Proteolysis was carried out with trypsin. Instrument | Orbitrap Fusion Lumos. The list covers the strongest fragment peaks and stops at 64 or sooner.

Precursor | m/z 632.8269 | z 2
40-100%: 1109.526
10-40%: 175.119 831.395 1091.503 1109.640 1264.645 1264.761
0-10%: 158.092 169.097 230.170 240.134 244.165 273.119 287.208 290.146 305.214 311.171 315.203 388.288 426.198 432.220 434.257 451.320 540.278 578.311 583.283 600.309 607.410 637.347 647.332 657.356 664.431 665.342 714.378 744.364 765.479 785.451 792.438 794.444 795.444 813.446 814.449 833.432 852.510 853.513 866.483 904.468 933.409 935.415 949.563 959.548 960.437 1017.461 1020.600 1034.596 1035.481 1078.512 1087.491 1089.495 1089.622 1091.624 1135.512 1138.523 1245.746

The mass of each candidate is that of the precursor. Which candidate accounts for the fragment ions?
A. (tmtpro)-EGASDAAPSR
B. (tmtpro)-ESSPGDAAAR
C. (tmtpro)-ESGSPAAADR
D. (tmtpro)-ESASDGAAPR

Choose C, (tmtpro)-ESGSPAAADR.

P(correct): 0.99
Peak identities: y1-NH3 at 158.09 | y1 at 175.12 | y2-NH3 at 273.12 | y2 at 290.15 | whole tag at 305.21 | y4 at 432.22 | b1 at 434.26 | b3 at 578.31 | y6-NH3 at 583.28 | y6 at 600.31 | a4 at 637.35 | b4-H2O at 647.33 | b4 at 665.34 | y8 at 744.36 | y9 at 831.40 | b6 at 833.43 | b7 at 904.47 | parent at 1264.65